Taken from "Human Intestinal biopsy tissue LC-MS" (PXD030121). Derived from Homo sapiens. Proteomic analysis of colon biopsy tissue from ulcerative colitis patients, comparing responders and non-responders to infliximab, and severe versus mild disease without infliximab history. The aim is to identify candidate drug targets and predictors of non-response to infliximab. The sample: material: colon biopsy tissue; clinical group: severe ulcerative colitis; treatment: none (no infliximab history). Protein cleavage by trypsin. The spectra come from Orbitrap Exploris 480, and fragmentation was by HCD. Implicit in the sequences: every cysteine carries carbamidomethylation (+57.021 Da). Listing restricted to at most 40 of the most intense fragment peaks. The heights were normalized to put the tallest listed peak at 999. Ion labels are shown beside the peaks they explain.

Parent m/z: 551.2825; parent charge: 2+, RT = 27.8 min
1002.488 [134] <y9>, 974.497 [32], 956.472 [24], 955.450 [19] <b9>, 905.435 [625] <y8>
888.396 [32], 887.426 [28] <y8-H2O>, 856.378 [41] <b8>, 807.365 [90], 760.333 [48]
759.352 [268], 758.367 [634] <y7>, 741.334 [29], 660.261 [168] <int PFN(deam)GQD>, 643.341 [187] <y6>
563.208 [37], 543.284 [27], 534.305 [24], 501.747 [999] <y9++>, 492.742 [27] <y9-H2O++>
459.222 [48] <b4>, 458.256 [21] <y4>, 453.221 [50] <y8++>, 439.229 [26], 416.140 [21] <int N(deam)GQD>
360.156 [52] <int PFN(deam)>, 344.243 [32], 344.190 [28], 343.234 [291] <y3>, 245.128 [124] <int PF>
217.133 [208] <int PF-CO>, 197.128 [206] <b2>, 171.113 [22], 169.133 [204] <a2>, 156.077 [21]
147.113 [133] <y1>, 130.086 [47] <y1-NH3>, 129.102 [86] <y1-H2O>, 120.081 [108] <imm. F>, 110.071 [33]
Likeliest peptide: VPFN(deam)GQDPVK (99%)
Modifications: deamidation on N4 | Molecular formula: C50H76N12O16 | Theoretical neutral mass: 1100.5502 Da | Matched intensity: 85% | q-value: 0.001 | From protein: Elafin (PI3, P19957) | Position in protein: 39-48 | Precursor neutral mass: 1100.550 Da | Order not fixed by the main ion series: G5-Q6